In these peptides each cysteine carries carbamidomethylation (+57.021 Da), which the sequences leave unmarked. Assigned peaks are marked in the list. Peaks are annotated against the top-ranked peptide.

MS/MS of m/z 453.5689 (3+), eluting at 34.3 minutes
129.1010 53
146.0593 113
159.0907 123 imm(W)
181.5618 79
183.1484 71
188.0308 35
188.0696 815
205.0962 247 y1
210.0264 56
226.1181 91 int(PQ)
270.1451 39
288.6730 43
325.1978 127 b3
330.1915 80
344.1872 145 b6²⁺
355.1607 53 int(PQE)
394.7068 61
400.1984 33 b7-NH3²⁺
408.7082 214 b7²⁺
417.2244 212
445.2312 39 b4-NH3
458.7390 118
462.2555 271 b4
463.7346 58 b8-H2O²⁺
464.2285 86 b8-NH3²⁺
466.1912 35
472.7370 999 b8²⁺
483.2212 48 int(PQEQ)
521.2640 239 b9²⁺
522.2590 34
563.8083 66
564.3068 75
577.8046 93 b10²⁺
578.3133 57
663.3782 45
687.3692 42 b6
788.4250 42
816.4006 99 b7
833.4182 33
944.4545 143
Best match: PARHPQEQPLW - near certain, 99%
Chemical formula: C62H91N19O16
Calculated mass: 1357.6891 Da
Mass error: -3.1 ppm
Explained intensity: 57%
Bonds covered: 7 of 10
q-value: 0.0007
Source protein: Proline-rich protein 4 (PRR4, Q16378)
Position in protein: 124-134
Taxon: Homo sapiens
Residues the ladder does not order: P1-R3, P5-Q6

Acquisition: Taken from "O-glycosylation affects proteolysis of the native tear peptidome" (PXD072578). Species: Homo sapiens. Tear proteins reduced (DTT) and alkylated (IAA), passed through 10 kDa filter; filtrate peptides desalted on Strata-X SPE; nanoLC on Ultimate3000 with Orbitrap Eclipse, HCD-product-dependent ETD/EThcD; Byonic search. Conditions of this sample: material: tear fluid; extract: endogenous peptides (10 kDa filtrate). Proteolytic digestion was not part of the sample preparation. Note that the data were acquired on Orbitrap Eclipse with HCD fragmentation.